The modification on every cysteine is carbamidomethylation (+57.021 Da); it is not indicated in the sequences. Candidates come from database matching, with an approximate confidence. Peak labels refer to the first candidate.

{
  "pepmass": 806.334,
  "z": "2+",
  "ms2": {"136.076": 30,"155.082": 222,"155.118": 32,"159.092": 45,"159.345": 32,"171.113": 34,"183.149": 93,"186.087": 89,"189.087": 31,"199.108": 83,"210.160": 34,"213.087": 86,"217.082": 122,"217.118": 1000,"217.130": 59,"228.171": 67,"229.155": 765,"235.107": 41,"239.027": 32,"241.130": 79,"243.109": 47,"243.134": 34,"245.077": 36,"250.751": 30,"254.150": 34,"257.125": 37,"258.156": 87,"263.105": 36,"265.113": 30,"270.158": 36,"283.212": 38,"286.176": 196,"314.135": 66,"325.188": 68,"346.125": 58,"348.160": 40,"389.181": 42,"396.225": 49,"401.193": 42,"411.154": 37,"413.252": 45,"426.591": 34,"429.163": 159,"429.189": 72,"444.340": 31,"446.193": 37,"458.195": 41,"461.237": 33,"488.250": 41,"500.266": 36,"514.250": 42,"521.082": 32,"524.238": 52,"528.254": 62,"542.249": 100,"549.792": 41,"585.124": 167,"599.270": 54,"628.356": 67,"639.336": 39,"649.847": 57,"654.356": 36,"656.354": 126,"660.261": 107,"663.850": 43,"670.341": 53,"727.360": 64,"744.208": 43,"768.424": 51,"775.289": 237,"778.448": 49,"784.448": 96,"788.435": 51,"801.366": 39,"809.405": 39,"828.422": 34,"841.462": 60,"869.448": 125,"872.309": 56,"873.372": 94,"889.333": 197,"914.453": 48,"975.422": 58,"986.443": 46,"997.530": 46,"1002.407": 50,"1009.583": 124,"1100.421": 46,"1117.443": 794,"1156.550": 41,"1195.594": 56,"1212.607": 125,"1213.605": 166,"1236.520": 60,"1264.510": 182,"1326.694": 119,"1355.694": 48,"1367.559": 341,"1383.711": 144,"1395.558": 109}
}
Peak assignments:
- 217.118: y2+
- 348.160: y3+
- 245.077: b2+
- 660.261: b6+
- 775.289: b7+
- 889.333: b8+
- 1002.407: b9+
- 1117.443: b10+
- 1264.510: b11+
- 1395.558: b12+
- 199.108: y2-H2O+
- 872.309: b8-NH3+
- 1100.421: b10-NH3+
- 217.082: a2+
- 1236.520: a11+
- 1367.559: a12+
Proposed peptide: DESRGDDNIDFMPT, probability 99%
Calculated mass: 1610.6519 Da; Explained intensity: 37%; Backbone bonds with an ion: 8 of 13; Source protein: DNA replication licensing factor mcm-5 (mcm-5, Q21902); Observed mass: 1610.653 Da; Termini: one end was not made by the enzyme; Stretches of unproven order: D1-E2, S3-D6, P13-T14

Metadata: Derived from Caenorhabditis elegans. Sample details: strain: syp-4::ha(ie29); gfp::cosa-1(meIs8); genotype: HA-tagged SYP-4, GFP-tagged COSA-1; material: meiotic nuclei from germline; time: young adult (48 hours after L1); medium: peptone-enriched nematode growth medium with E. coli OP50; treatment: bait: anti-HA antibody (SYP-4::HA); extract: anti-HA immunoprecipitation, in-gel digestion. Protease: chymotrypsin.